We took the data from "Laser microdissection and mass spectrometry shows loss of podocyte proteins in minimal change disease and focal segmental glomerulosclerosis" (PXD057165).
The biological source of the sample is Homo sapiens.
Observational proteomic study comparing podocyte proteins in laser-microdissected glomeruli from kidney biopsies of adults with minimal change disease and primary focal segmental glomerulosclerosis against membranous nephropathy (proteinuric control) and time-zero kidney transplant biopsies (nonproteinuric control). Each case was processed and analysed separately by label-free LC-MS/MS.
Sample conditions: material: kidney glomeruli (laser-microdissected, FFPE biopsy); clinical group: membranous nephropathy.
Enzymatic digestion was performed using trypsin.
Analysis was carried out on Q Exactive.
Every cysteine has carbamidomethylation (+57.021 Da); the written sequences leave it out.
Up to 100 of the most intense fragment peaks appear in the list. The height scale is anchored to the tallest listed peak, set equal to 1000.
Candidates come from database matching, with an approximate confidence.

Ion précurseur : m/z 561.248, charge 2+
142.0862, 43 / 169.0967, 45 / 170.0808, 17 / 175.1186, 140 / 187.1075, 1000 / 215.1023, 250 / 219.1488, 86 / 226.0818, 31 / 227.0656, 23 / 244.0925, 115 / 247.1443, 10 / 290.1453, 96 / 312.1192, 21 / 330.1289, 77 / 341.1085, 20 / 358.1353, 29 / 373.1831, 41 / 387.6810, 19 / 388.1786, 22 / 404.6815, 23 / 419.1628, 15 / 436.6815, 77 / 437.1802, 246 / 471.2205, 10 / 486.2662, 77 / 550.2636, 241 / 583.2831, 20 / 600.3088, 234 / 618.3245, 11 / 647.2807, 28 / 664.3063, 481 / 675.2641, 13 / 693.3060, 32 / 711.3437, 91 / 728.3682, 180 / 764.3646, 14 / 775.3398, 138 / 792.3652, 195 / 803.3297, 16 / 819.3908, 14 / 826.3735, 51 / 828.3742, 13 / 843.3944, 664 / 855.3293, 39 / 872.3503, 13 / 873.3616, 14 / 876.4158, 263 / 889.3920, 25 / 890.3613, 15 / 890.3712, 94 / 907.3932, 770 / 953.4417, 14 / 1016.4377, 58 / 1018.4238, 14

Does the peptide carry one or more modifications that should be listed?
Yes - oxidation on M7.

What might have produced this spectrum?
DVDQNLM(ox)DR
ID confidence: 0.99

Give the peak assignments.
m/z 187.1075: a2
m/z 907.3932: y7
m/z 843.3944: y7-CH4SO
m/z 664.3063: y5
m/z 215.1023: b2
m/z 437.1802: y3
m/z 550.2636: y4
m/z 600.3088: y5-CH4SO
m/z 792.3652: y6
m/z 728.3682: y6-CH4SO
m/z 175.1186: y1
m/z 775.3398: y6-NH3
m/z 244.0925: int DQ
m/z 290.1453: y2
m/z 890.3712: y7-NH3
m/z 330.1289: b3
m/z 486.2662: y4-CH4SO
m/z 373.1831: y3-CH4SO
m/z 358.1353: int DQN
m/z 647.2807: y5-NH3
m/z 312.1192: b3-H2O
m/z 387.6810: y6-H2O 2+
m/z 471.2205: int DQNL

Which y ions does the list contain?
y1, y2, y3, y4, y5, y6 and y7.

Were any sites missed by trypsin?
No site was missed.

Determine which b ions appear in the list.
b2 and b3.

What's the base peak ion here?
What appears at m/z 187.1075 is a2, namely the first 2 residues (DV), charge 1+, minus CO.